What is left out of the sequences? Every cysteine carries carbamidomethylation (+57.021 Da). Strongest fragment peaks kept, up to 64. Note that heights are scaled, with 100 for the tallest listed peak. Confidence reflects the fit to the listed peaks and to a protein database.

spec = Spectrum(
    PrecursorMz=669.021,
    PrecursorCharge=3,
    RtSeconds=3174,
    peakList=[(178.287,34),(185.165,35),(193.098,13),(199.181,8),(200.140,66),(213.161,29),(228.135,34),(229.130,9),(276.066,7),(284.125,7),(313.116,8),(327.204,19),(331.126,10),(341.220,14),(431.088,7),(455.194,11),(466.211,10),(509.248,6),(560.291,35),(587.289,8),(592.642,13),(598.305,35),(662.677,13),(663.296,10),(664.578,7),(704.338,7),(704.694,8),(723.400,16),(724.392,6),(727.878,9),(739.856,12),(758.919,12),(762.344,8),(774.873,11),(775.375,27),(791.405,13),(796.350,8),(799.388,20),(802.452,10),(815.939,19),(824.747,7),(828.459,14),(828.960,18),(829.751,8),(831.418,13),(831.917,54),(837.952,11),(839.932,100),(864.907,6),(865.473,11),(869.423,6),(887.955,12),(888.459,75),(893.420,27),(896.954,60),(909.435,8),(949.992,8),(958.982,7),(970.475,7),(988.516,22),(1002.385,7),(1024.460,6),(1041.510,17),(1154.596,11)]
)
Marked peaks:
y8: 869.423
y9 +T: 970.475
y10 +A: 1041.510
y11 +I: 1154.596
y15++: 791.405
y16++ +P: 839.932
y16+++: 560.291
y17++ +N: 896.954
y17+++: 598.305
b2 +VI: 213.161
b3 +N: 327.204
y4-H2O++: 229.130
y16-NH3++: 831.418
y17-H2O++: 887.955
a2: 185.165
Putative peptide: VINPQGEIIATADAHQATR
Estimated confidence: 90%
Mods: none
Molecular formula: C85H141N27O29
Monoisotopic mass: 2004.0389 Da
Intensity explained: 35%
Bonds covered: 7 of 18
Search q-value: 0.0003
From protein: Omega-amidase YafV (yafV, Q47679)
Residues: 209-227
Neutral mass: 2004.041 Da

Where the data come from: Organism: Escherichia coli. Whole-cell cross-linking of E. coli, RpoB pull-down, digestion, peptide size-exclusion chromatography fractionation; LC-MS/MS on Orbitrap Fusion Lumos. Protease for the digest: trypsin. Tandem mass spectra were obtained on Orbitrap Fusion Lumos by means of HCD fragmentation.